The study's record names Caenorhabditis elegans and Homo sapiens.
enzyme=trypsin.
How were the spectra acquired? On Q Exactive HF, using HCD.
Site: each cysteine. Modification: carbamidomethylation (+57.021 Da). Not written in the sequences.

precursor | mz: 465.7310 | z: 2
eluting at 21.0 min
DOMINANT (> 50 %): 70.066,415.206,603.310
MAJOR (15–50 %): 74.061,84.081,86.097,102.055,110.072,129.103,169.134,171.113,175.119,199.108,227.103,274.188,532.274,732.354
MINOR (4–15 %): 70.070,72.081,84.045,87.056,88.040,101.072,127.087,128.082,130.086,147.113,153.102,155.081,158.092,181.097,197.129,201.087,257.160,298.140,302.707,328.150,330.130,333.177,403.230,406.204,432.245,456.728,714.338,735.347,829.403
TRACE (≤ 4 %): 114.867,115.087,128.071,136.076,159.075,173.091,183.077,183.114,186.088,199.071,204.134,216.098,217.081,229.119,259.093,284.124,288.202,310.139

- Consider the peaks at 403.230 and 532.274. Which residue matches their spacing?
  Taking the difference yields 129.044, in agreement with glutamate (E), residue mass 129.043.

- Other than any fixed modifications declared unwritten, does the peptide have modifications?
  No, nothing to report.

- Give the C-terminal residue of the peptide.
  Arginine (R).

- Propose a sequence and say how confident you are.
  TPEAEEVR (confidence 99%)

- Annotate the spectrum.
  y(1) 175.119, y(2) 274.188, y(3) 403.230, y(4) 532.274, y(5) 603.310, y(6) 732.354, y(7) 829.403, y(7)²⁺ 415.206, b(2) 199.108, b(3) 328.150, y(1)-NH3 158.092, y(2)-NH3 257.160, y(6)-H2O 714.338, y(7)-H2O²⁺ 406.204, b(2)-H2O 181.097, b(3)-H2O 310.139, a(1) 74.061, a(2) 171.113, precursor-H2O²⁺ 456.728, int EA-CO 173.091, int EA-H2O 183.077, int EA 201.087, int PE 227.103, int EV 229.119, int EE 259.093, int PEA 298.140, int EAE 330.130, immonium P 70.066, immonium V 72.081, immonium E-H2O 84.045, immonium E 102.055

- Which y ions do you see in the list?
  y1, y2, y3, y4, y5, y6 and y7.

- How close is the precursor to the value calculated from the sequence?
  Taking 465.7300 as the calculated m/z, the error equals +2.2 ppm.

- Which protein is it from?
  E3 ubiquitin-protein ligase hrd-1 (sel-11, Q20798, Caenorhabditis elegans), residues 589 to 596.

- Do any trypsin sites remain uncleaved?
  None.